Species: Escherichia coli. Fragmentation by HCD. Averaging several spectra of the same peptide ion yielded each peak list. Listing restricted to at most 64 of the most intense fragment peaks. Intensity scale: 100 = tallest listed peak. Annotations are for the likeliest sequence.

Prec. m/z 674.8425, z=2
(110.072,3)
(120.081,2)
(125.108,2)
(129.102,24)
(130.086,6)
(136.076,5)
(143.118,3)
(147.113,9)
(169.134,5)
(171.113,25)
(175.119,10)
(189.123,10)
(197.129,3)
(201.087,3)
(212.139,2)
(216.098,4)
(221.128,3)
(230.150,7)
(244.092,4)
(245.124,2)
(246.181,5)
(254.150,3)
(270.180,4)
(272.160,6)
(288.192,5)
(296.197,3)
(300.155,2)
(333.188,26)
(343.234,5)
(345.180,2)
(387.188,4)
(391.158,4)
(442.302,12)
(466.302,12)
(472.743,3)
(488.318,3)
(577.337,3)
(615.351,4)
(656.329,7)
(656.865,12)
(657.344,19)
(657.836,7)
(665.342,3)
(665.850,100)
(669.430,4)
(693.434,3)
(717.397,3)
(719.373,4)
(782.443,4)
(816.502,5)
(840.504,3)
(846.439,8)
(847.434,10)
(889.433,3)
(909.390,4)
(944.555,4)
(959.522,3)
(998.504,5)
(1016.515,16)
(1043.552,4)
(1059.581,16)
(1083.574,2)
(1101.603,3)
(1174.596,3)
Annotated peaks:
* 147.11 = y1+ +K
* 246.18 = y2+ +V
* 343.23 = y3+ +P
* 717.40 = y6+ +QVM[+15.9949]
* 846.44 = y7+ +E
* 959.52 = y8+ +I
* 129.10 = y1-H2O+
* 130.09 = y1-NH3+
* 782.44 = y7-CH4SO+
Peptide: SSTNIEQVM[+15.9949]PVK [98%]
Modifications: oxidation on M9; Elemental formula: C56H97N15O21S; Calculated mass: 1347.6704 Da; Cleavages seen: 6 of 11; Protein's organism: Escherichia coli; Stretches of unproven order: S1-N4, Q7-M9